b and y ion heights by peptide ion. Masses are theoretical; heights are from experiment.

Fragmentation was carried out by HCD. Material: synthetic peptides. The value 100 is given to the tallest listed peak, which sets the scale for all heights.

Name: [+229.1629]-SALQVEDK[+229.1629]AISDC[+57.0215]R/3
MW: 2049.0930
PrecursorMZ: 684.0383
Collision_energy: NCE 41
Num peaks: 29
175.119 9 y1
317.202 12 b1
335.150 100 y2
388.239 21 b2
450.177 2 y3
501.323 22 b3
537.209 5 y4
539.797 13 y7++
597.311 2 y8++
629.382 26 b4
650.293 3 y5
661.832 1 y9++
665.393 9 b8++
700.911 8 b9++
711.366 1 y10++
721.330 4 y6
728.450 8 b5
757.453 3 b10++
800.969 1 b11++
831.938 2 y12++
857.493 5 b6
858.483 11 b12++
867.456 2 y13++
938.498 3 b13++
972.520 12 b7
1078.588 3 y7
1193.615 1 y8
1322.657 2 y9
1421.726 2 y10

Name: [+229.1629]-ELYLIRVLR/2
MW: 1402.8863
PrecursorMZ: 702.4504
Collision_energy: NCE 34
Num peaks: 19
175.119 100 y1
288.203 14 y2
359.213 94 b1
387.271 22 y3
472.297 72 b2
509.318 58 b6++
523.348 36 y8++
543.373 8 y4
558.853 18 b7++
615.395 22 b8++
635.360 72 b3
656.457 4 y5
748.444 96 b4
769.541 8 y6
861.528 36 b5
932.604 16 y7
1017.629 18 b6
1045.688 26 y8
1116.698 8 b7

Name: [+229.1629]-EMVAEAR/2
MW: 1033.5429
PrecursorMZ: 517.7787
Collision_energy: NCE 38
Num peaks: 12
175.119 58 y1
246.156 100 y2
359.213 21 b1
375.199 2 y3
446.236 5 y4
490.253 25 b2
545.304 6 y5
589.322 35 b3
660.359 41 b4
676.345 15 y6
789.401 57 b5
860.439 8 b6

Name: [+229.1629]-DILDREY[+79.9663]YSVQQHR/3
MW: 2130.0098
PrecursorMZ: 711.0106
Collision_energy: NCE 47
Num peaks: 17
175.119 100 y1
312.178 22 y2
345.197 93 b1
421.750 10 b5++
440.236 11 y3
458.281 45 b2
486.272 7 b6++
568.295 13 y4
571.365 20 b3
607.786 6 b7++
667.363 7 y5
686.392 28 b4
689.318 3 b8++
723.320 2 y10++
732.834 3 b9++
754.395 11 y6
917.459 7 y7

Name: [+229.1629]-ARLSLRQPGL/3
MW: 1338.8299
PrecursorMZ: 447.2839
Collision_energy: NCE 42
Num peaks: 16
132.102 18 y1
189.123 15 y2
229.158 35 b2++
285.700 5 b3++
286.176 40 y3
301.207 20 b1
329.216 25 b4++
385.758 25 b5++
457.308 7 b2
463.809 100 b6++
520.322 15 y9++
570.336 18 y5
683.420 11 y6
770.452 31 y7
883.536 15 y8
926.610 2 b6

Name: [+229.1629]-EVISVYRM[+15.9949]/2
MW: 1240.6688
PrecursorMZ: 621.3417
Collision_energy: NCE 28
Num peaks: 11
166.053 17 y1
359.213 48 b1
458.281 35 b2
538.819 100 b7++
571.365 34 b3
658.397 44 b4
671.318 14 y5
757.466 72 b5
784.402 21 y6
883.471 33 y7
920.529 46 b6

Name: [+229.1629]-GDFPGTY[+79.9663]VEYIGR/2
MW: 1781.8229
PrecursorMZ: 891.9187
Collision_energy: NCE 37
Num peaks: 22
175.119 26 y1
232.140 21 y2
287.192 10 b1
345.224 9 y3
402.219 100 b2
508.288 20 y4
549.287 35 b3
637.330 5 y5
646.340 3 b4
703.361 7 b5
736.399 3 y6
804.409 8 b6
1047.439 6 b7
1080.476 2 y8
1137.498 11 y9
1146.507 2 b8
1234.550 14 y10
1275.550 7 b9
1381.619 6 y11
1438.613 3 b10
1496.646 2 y12
1608.719 3 b12